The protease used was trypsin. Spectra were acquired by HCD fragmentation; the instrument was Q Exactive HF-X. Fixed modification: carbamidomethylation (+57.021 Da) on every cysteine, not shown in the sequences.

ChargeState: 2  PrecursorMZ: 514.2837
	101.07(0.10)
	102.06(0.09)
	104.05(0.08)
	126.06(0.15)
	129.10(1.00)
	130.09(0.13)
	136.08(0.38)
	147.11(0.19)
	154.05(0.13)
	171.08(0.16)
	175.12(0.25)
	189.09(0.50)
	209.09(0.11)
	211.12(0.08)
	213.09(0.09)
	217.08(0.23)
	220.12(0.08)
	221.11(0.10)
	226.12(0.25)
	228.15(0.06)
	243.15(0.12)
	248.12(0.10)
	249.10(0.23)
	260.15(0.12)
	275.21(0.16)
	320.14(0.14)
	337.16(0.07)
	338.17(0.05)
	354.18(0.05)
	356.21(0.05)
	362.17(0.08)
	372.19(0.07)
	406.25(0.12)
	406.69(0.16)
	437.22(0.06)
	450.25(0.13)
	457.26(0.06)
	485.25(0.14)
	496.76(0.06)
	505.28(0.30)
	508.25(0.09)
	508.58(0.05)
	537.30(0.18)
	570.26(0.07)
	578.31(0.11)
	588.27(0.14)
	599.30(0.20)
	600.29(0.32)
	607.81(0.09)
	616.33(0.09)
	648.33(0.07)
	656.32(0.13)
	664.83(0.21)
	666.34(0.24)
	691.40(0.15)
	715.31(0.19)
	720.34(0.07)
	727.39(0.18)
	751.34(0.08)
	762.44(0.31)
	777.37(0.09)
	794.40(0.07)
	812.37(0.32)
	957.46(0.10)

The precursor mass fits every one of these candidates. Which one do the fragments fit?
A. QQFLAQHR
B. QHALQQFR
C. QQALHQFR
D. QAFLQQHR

Choice B, QHALQQFR. The matched b and y ions number 2 for A, 5 for B, 3 for C and 2 for D.

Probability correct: 0.99
Peak annotations: {"175.12": "y1", "691.40": "y5", "762.44": "y6", "450.25": "b4", "578.31": "b5", "248.12": "b2-H2O", "249.10": "b2-NH3", "320.14": "b3-NH3", "101.07": "a1", "505.28": "precursor-H2O 2+"}
Probable second peptide in the scan: ARQENKPDYFDR/3 at m/z 513.59, with b2 228.15, b3 356.21, y3 437.22, b4 485.25, b5 599.30, y4 600.29, y5 715.31, b6 727.39, y6 812.37